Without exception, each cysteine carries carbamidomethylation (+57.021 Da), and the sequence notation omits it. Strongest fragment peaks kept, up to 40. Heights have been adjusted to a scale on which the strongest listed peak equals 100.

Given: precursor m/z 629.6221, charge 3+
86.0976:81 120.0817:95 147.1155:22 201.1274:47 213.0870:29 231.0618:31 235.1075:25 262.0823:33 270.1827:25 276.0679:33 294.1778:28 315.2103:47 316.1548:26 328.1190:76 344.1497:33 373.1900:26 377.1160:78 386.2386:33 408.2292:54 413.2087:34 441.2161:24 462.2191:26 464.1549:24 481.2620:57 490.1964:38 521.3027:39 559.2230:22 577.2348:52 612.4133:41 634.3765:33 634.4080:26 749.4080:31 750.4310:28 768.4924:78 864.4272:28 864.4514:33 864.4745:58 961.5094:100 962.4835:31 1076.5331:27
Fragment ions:
m/z 147.1155: y1 +K
m/z 294.1778: y2 +F
m/z 408.2292: y3 +N
m/z 521.3027: y4 +L
m/z 634.4080: y5 +L
m/z 749.4080: y6 +D
m/z 864.4514: y7 +D
m/z 961.5094: y8 +P
m/z 481.2620: y8++
m/z 1076.5331: y9 +D
m/z 262.0823: b2 +TC
m/z 377.1160: b3 +D
m/z 490.1964: b4 +I
m/z 577.2348: b5 +S
m/z 559.2230: b5-H2O
m/z 213.0870: int DP
m/z 231.0618: int DD
m/z 235.1075: int SF
m/z 276.0679: int CD
m/z 316.1548: int DIS
m/z 328.1190: int DPD
m/z 344.1497: int DDL
m/z 86.0976: imm(L/I)
m/z 120.0817: imm(F)
Best hit: TCDISFSDPDDLLNFK
Match confidence: near certain, 99%
Mods: only the fixed ones
Monoisotopic mass: 1885.8404 Da
Intensity explained: 65%
Bonds covered: 13 of 15
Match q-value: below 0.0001
Protein match: NEDD8-conjugating enzyme Ubc12 (UBE2M, P61081)
Protein positions: 46-61
Species: Homo sapiens
Neutral mass: 1885.844 Da
Order taken from the database: T1-C2, F6-S7

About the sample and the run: The sample material stems from Homo sapiens. Digested with trypsin. Instrument: TripleTOF 5600.